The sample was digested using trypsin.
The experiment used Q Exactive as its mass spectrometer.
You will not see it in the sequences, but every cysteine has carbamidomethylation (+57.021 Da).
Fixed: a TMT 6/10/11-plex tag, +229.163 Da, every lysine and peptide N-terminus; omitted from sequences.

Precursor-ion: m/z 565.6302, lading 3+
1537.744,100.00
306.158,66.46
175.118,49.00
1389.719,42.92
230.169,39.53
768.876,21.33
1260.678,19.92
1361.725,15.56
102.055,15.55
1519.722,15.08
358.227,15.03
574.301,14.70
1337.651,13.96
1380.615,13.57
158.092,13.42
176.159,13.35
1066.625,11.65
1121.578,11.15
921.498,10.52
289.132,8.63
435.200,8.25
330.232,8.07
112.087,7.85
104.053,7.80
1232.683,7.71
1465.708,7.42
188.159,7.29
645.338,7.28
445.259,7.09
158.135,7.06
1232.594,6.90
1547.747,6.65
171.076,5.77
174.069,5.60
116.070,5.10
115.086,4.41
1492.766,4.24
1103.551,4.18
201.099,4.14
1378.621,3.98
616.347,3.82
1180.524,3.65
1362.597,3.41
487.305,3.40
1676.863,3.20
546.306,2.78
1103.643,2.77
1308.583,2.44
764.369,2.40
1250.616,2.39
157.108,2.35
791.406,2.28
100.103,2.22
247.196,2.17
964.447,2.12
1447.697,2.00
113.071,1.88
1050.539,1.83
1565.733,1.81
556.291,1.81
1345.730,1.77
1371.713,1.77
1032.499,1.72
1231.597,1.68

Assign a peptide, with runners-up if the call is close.
- QSEAEKEEMR (prob. 0.99)

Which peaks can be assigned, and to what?
175.118 -> y1, 306.158 -> y2, 435.200 -> y3, 921.498 -> y5, 1050.539 -> y6, 1121.578 -> y7, 1250.616 -> y8, 1337.651 -> y9, 358.227 -> b1, 445.259 -> b2, 574.301 -> b3, 645.338 -> b4, 1260.678 -> b7, 1389.719 -> b8, 157.108 -> y1-H2O, 158.092 -> y1-NH3, 289.132 -> y2-NH3, 556.291 -> b3-H2O, 1371.713 -> b8-H2O, 330.232 -> a1, 546.306 -> a3, 1232.683 -> a7, 1361.725 -> a8, 487.305 -> int EK, 616.347 -> int EKE, 102.055 -> imm. E, 104.053 -> imm. M, 112.087 -> imm. R-NH3, 230.169 -> tag ion

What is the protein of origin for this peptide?
FERM domain-containing protein (NEMVEDRAFT_v1g247943, A7SXF9), residues 348 to 357.

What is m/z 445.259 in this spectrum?
The identity of the m/z 445.259 peak is b2: the first 2 residues (QS), charge 1+.